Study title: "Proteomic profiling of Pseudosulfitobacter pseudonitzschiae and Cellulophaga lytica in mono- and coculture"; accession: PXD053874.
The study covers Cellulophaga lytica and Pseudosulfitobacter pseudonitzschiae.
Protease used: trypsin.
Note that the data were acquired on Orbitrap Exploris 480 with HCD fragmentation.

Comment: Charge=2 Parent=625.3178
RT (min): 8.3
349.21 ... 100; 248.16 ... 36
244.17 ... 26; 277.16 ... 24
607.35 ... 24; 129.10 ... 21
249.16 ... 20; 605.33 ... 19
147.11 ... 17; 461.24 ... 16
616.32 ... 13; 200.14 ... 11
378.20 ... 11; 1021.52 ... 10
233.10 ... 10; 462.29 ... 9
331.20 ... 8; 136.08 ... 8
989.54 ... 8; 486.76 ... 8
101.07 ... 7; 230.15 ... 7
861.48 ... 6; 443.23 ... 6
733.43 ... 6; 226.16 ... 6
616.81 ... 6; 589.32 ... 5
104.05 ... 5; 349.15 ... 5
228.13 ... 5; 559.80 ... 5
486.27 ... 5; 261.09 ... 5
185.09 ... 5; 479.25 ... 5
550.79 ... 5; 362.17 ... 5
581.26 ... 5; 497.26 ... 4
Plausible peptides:
* MEQQKPYTPK, probability 0.99
Formula: C55H88N14O17S; Share of listed intensity explained: 35%; Cleavages seen: 7 of 9; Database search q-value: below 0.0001; Protein match: Fused isobutyryl-CoA mutase (icmF, F0RHS9); Protein positions: 1-10; Measured neutral mass: 1248.621 Da; Order taken from the database: P6-T8
Matched peaks:
Imm-Q 101.07
Imm-M 104.05
y1-H2O 129.10
Imm-Y 136.08
y1 147.11
a2 233.10
y2 244.17
b2 261.09
internal PYT 362.17
y8-H2O^2 486.27
y8-NH3^2 486.76
y9-H2O^2 550.79
y9^2 559.80
y5 605.33
precursor-H2O^2 616.32
y6 733.43
y7 861.48
y8 989.54